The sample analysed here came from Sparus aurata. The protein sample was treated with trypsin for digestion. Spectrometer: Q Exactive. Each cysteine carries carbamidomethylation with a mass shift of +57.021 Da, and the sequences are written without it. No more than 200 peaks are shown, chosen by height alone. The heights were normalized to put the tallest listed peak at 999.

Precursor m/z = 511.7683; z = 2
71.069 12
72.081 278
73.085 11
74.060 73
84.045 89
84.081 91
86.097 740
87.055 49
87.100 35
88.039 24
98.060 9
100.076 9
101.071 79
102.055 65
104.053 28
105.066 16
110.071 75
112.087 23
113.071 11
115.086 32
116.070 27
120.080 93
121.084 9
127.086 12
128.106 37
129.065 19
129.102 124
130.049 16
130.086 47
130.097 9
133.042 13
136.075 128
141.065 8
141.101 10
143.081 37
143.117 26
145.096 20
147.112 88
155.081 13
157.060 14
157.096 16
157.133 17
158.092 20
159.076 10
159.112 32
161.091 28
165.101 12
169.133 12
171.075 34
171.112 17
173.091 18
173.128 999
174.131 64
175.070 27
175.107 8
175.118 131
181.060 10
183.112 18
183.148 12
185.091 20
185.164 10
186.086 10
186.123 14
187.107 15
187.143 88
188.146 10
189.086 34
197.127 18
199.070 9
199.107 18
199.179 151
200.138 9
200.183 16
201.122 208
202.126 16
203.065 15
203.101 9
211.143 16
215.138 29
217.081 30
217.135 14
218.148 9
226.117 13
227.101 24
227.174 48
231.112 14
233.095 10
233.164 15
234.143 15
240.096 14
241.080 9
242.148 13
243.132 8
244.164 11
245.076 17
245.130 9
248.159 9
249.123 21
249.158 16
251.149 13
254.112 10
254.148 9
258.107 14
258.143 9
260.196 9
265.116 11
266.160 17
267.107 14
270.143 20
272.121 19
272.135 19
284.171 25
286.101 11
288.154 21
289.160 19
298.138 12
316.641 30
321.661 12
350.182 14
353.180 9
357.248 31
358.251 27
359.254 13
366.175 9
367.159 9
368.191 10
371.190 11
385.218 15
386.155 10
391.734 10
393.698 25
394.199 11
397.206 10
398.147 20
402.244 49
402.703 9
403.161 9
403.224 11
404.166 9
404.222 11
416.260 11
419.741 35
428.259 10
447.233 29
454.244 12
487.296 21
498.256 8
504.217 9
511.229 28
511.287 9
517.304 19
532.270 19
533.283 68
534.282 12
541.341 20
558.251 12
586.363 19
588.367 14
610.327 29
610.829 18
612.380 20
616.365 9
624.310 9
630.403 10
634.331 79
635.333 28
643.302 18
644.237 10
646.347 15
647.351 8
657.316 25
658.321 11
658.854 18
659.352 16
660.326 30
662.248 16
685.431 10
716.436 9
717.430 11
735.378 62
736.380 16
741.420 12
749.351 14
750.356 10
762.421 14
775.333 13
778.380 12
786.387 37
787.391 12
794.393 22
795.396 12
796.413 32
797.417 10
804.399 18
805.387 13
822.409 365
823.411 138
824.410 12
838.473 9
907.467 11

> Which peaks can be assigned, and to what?
ion	m/z
a2	173.128
immonium L/I	86.097
y7	822.409
b2	201.122
y7 13C	823.411
y1	175.118
y5	634.331
immonium T	74.060
y4	533.283
a2 13C	174.131
y6	735.378
immonium N	87.055
y3	402.244
immonium L/I 13C	87.100
internal ST-18	171.075
internal ST	189.086
immonium M	104.053
internal ST-28	161.091
y5 13C	635.333
immonium R-17	112.087
b3	288.154
internal TT-18	185.091
y1-17	158.092
b3-18	270.143
y2-17	272.135
b2-18	183.112
y7-18	804.399
y6 13C	736.380
b2 13C	202.126
y3-17	385.218
internal ML-28	217.135
y7-17	805.387
y7 13C2	824.410
y4 13C	534.282
b4-18	371.190
y6^2	368.191
internal TM	233.095
internal TT	203.101
internal ML	245.130
y7-18^2	402.703
internal TT-28	175.107

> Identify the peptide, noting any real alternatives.
1) SISTTMLNR	confident, 99%

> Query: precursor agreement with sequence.
Theoretical m/z = 511.7686, thus error = -0.6 ppm.

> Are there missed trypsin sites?
Zero missed sites.

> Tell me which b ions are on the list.
b2 and b3.